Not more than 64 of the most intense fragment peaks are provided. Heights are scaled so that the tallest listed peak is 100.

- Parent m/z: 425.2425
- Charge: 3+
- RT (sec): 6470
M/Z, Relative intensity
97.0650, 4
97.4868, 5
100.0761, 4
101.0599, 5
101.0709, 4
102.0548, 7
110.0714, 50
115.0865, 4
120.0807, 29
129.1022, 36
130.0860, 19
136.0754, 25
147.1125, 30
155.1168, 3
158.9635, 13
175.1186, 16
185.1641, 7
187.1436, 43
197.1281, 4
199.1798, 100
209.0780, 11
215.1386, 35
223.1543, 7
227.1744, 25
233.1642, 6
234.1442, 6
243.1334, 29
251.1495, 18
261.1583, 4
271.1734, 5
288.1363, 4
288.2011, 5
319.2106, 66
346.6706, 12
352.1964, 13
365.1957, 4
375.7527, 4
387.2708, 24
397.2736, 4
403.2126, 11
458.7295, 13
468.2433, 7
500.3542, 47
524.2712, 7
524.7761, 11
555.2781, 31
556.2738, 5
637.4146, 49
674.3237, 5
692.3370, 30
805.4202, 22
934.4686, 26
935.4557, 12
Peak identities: 147.1125 -> y1 +K | 234.1442 -> y2 +S | 468.2433 -> y4 +FS | 555.2781 -> y5 +S | 692.3370 -> y6 +H | 346.6706 -> y6²⁺ | 805.4202 -> y7 +L | 403.2126 -> y7²⁺ | 934.4686 -> y8 +E | 524.2712 -> y9²⁺ +I | 227.1744 -> b2 +LL | 129.1022 -> y1-H2O | 130.0860 -> y1-NH3 | 674.3237 -> y6-H2O | 458.7295 -> y8-H2O²⁺ | 199.1798 -> a2 | 215.1386 -> internal IE-CO | 223.1543 -> internal LH-CO | 243.1334 -> internal IE | 251.1495 -> internal LH | 102.0548 -> imm E | 110.0714 -> imm H | 120.0807 -> imm F
Proposed peptide: LLIELHSFSSK
Confidence in the match: near certain
Modifications: none
Precursor mass error: -1.7 ppm
Backbone bonds with an ion: 8 of 10
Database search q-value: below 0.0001
From protein: Killer toxin-resistance protein 5 (KRE5, P22023)
Species: Saccharomyces cerevisiae
Order taken from the database: F8-S9

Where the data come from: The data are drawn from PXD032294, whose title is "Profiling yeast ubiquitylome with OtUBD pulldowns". Species: Saccharomyces cerevisiae. The sample: material: whole cell lysate, affinity pulldown eluate; medium: YPD; time: mid-exponential phase. Cleaved with trypsin. The mass spectrometer used for acquisition was Q Exactive.